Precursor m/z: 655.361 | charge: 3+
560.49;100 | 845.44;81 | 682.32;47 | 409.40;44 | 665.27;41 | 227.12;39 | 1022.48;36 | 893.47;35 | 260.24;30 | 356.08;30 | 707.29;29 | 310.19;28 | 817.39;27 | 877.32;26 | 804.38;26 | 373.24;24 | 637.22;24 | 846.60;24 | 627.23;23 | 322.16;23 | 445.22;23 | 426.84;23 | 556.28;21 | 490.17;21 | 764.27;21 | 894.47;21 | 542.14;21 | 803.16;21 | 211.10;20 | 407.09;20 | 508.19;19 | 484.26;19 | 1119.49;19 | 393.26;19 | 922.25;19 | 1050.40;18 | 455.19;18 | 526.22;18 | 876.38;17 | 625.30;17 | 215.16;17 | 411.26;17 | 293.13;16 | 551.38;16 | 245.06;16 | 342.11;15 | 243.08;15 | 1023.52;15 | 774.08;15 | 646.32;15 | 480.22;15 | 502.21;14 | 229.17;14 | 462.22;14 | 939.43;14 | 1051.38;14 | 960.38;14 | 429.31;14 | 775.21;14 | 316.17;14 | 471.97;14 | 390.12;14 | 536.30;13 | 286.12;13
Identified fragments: 243.08: y2-NH3 | 260.24: y2 | 286.12: a3 | 373.24: y3 | 471.97: b8++ | 484.26: y4-H2O or a4 | 502.21: y4 | 536.30: b9++ | 560.49: y9++ | 625.30: b5 | 665.27: y5 | 682.32: b6 | 764.27: y6 | 845.44: b7 | 846.60: b7 iso1 | 876.38: y7-NH3 | 893.47: y7 | 894.47: y7 iso1 | 1022.48: y8 | 1023.52: y8 iso1 | 1119.49: y9
Call: ALEK(+70.04)LGYPEEVYELLK, moderate, 80% / something unlisted, very low, 20%
Precursor neutral mass: 1963.061 Da

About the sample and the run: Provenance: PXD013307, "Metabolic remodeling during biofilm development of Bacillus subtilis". The sample analysed here came from Bacillus subtilis subsp. subtilis NCIB 3610 = ATCC 6051 = DSM 10. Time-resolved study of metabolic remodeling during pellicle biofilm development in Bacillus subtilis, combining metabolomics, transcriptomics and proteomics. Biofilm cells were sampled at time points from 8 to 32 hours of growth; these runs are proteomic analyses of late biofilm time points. Sample details: strain: NCIB 3610; material: pellicle biofilm cells; time: 28 h. Proteins were digested with trypsin. Fragmentation = HCD. Fragment masses are of low resolution, good to about 0.5 m/z.